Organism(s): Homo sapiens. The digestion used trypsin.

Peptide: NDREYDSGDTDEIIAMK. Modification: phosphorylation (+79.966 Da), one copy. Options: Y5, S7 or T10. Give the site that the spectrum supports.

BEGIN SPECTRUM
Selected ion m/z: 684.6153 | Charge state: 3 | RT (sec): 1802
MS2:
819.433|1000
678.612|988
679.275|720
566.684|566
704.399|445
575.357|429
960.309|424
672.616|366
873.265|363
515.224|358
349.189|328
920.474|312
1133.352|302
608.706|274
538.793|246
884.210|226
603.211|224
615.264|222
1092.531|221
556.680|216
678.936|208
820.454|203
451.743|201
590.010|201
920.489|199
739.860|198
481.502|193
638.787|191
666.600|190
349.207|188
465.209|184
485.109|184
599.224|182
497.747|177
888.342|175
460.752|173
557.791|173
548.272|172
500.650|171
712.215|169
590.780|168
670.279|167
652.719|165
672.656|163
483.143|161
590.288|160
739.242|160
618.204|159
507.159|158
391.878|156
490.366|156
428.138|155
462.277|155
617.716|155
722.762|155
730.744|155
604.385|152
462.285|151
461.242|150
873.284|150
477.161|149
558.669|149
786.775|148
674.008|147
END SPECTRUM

The site is Y5, that is, NDREY[+79.9663]DSGDTDEIIAMK. Placement on Y5 fits y_11^2+ at 590.288 and b_6 at 873.284; placement on S7 does not. The ions b_9^2+ at 566.684, y_8 at 920.474 and b_7 at 960.309 fit Y5 and not T10.

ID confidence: very high, 98%
Fragment assignments: 349.19 y_3; 428.14 b_6-H2O^2+; 451.74 y_8-H2O^2+; 462.28 y_4; 500.65 b_8-NH3^2+; 515.22 b_4; 566.68 b_9^2+; 575.36 y_5; 590.29 y_11^2+; 638.79 y_12-H2O^2+; 678.61 parent-H2O^3+; 678.94 parent-NH3^3+; 704.40 y_6; 739.24 b_12^2+; 786.78 b_13-H2O^2+; 819.43 y_7; 873.28 b_6; 920.47 y_8; 960.31 b_7; 1092.53 y_10